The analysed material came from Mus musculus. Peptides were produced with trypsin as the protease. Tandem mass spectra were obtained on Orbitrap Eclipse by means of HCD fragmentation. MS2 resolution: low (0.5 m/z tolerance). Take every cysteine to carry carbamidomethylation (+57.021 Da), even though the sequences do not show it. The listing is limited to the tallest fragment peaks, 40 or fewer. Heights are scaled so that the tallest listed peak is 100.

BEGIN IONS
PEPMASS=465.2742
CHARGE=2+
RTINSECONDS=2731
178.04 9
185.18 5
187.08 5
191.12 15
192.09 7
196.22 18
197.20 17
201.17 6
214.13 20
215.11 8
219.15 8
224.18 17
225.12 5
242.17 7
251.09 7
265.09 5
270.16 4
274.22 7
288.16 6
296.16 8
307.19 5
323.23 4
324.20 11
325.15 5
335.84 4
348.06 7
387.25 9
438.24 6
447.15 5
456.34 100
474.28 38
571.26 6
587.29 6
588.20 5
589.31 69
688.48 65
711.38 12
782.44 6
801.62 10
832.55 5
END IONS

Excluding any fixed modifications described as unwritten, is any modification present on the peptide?
No, none.

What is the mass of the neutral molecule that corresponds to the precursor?
928.534 Da, the result of (m/z minus 1.00728) times 2.

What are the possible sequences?
QLVDSIVR - near certain, 99%

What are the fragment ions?
274.22 y2
387.25 y3
474.28 y4
589.31 y5
688.48 y6
801.62 y7
242.17 b2
571.26 y5-H2O
224.18 b2-H2O
323.23 b3-H2O
324.20 b3-NH3
438.24 b4-H2O
214.13 a2

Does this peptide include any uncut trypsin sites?
None were missed.